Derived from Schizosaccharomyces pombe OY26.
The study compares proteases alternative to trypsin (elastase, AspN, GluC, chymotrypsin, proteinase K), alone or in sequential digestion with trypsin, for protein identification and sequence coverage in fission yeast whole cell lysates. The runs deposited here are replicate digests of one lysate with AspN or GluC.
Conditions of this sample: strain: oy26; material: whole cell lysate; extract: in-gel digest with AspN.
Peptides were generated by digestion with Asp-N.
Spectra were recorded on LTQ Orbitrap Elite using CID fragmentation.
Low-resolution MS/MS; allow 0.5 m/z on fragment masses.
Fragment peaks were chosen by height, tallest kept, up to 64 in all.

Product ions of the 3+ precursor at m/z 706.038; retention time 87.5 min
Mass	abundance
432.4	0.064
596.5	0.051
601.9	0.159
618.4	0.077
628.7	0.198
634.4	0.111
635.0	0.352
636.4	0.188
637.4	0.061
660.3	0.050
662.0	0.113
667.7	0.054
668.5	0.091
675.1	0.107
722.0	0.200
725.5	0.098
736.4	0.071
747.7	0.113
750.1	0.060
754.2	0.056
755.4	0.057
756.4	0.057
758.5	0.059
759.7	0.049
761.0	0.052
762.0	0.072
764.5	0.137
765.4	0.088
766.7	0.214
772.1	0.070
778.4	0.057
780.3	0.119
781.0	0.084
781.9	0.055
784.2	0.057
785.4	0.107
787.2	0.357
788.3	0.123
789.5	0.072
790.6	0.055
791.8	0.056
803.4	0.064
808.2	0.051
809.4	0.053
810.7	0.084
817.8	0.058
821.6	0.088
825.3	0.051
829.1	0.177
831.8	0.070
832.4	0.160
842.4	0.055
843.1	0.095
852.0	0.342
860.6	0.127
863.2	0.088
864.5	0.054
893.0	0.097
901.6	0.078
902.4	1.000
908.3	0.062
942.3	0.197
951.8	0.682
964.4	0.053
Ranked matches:
1. DVVTEMGKYTEVKTAFGIK (0.99)
Chemical formula: C95H154N22O30S | Calculated mass: 2115.0922 Da | Intensity explained: 41% | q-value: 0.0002 | From protein: ATP-dependent RNA helicase dbp5 (dbp5, Q09747) | Residues: 202-220 | Taxon: Schizosaccharomyces pombe
Identified fragments:
y16++ 902.4
y17++ 951.8
y14++ 787.2
y17+++ 635.0
y6 636.4
a8 832.4
y16+++ 601.9
y7 764.5
b8 860.6
y7 M+1 765.4
y6 M+1 637.4